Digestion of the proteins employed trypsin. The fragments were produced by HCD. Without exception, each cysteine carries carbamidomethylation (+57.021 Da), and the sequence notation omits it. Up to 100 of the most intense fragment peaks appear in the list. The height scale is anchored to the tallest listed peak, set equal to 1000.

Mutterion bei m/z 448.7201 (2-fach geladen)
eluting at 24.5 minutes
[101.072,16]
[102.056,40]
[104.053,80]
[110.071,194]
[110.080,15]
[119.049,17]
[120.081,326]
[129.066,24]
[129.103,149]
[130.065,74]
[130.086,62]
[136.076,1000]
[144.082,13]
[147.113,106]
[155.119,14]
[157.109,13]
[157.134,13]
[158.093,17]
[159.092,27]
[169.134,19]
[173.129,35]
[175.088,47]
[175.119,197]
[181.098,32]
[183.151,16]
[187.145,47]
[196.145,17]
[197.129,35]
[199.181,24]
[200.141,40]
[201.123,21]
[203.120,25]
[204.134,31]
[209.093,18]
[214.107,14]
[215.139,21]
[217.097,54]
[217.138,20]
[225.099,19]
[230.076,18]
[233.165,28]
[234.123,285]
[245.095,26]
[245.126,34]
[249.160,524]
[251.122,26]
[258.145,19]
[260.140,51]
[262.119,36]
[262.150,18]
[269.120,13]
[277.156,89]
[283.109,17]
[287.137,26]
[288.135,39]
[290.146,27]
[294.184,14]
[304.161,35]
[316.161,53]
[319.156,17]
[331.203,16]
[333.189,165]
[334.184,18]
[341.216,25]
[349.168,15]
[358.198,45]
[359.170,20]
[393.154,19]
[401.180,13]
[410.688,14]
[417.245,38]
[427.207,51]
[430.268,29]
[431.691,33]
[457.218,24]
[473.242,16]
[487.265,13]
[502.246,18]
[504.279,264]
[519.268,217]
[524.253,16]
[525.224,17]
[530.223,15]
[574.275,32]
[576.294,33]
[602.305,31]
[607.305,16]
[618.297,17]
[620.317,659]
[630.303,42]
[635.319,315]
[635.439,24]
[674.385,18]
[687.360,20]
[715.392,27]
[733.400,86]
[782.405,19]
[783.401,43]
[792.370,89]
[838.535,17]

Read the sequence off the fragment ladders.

In neutral form, the 2+ precursor at m/z 448.7201 has a mass of 895.426 Da.

Series: y; read from: C-terminus; start: water plus a proton (19.018):
y1 175.119: +156.101 = R
y2 304.161: +129.042 = E
y3 417.245: +113.084 = L/I
y4 504.279: +87.034 = S
y5 635.319: +131.040 = M
Last y ion to whole peptide (MH+): 261.11 = a gap that may be F + N (this step gives no order)

With a proton (1.007) as the starting point, the b ladder from the N-terminus reads:
b2 262.119: +261.112 = a gap that may be F + N (this step gives no order)
b3 393.154: +131.035 = M

Together the steps give [261.112 Da]MSLER, with each open stretch written as its mass. L is written for L/I.

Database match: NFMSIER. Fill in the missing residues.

261.112: NF, 261.111 by calculation
Calculated mass 895.422 Da; observed 895.426 Da.

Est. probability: 0.99
Peak identities:
  102.056 immonium E
  104.053 immonium M
  120.081 immonium F
  157.109 y1-H2O
  158.093 y1-NH3
  175.119 y1
  234.123 a2
  245.095 b2-NH3
  262.119 b2
  287.137 y2-NH3
  304.161 y2
  393.154 b3
  417.245 y3
  504.279 y4
  618.297 y5-NH3
  635.319 y5